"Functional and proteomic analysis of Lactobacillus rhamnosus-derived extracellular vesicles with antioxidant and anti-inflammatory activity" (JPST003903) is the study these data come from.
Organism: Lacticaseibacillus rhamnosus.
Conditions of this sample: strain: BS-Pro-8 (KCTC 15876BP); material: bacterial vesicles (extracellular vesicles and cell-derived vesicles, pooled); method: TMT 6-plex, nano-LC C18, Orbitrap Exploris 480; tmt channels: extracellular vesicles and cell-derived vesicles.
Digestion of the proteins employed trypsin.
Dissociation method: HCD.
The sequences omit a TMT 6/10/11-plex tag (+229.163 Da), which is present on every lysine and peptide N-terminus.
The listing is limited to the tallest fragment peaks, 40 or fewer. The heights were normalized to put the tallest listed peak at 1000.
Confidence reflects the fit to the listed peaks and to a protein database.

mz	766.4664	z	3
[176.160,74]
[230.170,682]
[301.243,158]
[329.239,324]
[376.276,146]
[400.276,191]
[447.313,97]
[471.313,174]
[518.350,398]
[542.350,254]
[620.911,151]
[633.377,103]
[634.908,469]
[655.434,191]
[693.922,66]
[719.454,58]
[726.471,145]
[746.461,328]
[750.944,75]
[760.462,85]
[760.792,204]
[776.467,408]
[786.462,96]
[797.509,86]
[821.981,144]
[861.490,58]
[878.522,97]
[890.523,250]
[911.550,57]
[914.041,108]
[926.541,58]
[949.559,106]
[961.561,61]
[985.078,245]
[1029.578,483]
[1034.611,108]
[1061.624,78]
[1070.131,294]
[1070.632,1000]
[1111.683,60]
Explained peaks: {"tag ion": 230.170, "a1": 301.243, "b1": 329.239, "y1": 376.276, "b2": 400.276, "y2": 447.313, "b3": 471.313, "y3": 518.350, "b4": 542.350, "y4": 633.377, "b9^2+": 634.908, "b5": 655.434, "y9^2+": 693.922, "b6": 726.471, "y5": 746.461, "y10^2+": 750.944, "precursor-H2O^3+": 760.462, "precursor-NH3^3+": 760.792, "b12^2+": 776.467, "y11^2+": 786.462, "b7": 797.509, "y12^2+": 821.981, "y6": 861.490, "y13^2+": 878.522, "b14^2+": 890.523, "b8": 911.550, "y14^2+": 914.041, "y15^2+": 949.559, "b16^2+": 961.561, "y16^2+": 985.078, "y8": 1029.578}
Possible sequences:
1. VAAAIAANKPADLDAAK - 0.99
Modified residues: only the fixed ones
Elemental formula: C94[13C]12H180N23[15N]3O29
Precursor error: +2.2 ppm
Bond coverage: 15 of 16
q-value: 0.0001
Protein match: Elongation factor Ts (tsf, A0A2A5L7B6)
Organism: Lacticaseibacillus rhamnosus
Residues the ladder does not order: P10-A11